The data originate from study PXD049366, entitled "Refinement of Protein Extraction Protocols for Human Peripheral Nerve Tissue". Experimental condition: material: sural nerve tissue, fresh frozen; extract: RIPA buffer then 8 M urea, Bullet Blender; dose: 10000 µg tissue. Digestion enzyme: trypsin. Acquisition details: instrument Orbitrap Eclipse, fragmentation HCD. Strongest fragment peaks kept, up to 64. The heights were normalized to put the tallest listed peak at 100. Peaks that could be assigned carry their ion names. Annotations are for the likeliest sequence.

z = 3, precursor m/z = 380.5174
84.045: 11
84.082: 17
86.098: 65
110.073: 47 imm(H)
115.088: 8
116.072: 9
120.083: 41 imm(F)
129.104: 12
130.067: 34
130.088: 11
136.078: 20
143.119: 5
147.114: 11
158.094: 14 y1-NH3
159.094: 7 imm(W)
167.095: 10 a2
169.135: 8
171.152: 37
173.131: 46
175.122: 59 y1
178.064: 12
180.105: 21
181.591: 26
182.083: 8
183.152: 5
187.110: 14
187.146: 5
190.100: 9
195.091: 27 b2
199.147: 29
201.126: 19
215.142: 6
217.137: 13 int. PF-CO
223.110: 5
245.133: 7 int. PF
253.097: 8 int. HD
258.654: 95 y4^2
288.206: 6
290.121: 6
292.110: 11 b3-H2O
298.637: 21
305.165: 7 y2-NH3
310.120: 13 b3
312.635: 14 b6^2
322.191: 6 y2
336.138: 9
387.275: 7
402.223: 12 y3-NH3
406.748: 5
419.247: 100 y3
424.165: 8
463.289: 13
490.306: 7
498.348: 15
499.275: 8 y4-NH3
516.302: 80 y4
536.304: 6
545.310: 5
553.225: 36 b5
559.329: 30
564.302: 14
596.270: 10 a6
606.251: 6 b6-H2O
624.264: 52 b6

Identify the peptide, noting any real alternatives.
GHDWGAPPFR (99%)

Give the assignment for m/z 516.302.
Assignment for m/z 516.302: y4, i.e. the last 4 residues (PPFR), charge 1+.

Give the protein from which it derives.
Sushi domain-containing protein 2 (SUSD2, Q9UGT4), residues 389 to 398.

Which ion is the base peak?
Peak at m/z 419.247, assigned y3: the last 3 residues (PFR), charge 1+.